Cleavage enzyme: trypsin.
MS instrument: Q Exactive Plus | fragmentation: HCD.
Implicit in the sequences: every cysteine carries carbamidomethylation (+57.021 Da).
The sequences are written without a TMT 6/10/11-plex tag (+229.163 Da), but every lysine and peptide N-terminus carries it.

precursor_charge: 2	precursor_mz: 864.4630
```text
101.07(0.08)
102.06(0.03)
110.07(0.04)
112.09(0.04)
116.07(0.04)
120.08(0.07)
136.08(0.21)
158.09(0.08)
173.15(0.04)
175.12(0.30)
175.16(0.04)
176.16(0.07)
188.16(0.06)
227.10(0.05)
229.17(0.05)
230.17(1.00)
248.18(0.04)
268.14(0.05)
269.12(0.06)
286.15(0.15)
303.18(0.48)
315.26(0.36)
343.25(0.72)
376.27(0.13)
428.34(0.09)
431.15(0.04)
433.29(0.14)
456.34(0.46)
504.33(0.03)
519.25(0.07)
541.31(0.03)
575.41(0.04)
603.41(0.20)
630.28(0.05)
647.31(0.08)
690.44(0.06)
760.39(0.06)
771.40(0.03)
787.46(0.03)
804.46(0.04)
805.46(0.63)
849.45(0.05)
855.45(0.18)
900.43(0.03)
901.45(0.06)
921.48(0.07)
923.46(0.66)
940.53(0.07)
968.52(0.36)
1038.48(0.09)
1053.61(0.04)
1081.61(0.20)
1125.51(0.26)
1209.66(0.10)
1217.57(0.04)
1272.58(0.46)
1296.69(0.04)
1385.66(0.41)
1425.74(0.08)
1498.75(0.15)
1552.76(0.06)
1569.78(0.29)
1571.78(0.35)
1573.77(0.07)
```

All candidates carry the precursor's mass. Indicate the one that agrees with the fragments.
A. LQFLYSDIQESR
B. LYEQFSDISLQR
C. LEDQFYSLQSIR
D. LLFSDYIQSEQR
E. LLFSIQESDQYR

Best fit: D

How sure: 99%
What each peak is: {"101.07": "Imm-Q", "102.06": "Imm-E", "112.09": "Imm-R-NH3", "120.08": "Imm-F", "136.08": "Imm-Y", "158.09": "y1-NH3", "175.12": "y1", "230.17": "tag ion", "286.15": "y2-NH3", "303.18": "y2", "315.26": "a1", "343.25": "b1", "428.34": "a2", "456.34": "b2", "519.25": "y4", "575.41": "a3", "603.41": "b3", "630.28": "y5-NH3", "647.31": "y5", "690.44": "b4", "760.39": "y6", "787.46": "b5-H2O", "805.46": "b5", "855.45": "prec-H2O²⁺", "923.46": "y7", "940.53": "a6", "968.52": "b6", "1038.48": "y8", "1053.61": "a7", "1081.61": "b7", "1125.51": "y9", "1209.66": "b8", "1272.58": "y10", "1296.69": "b9", "1385.66": "y11", "1425.74": "b10"}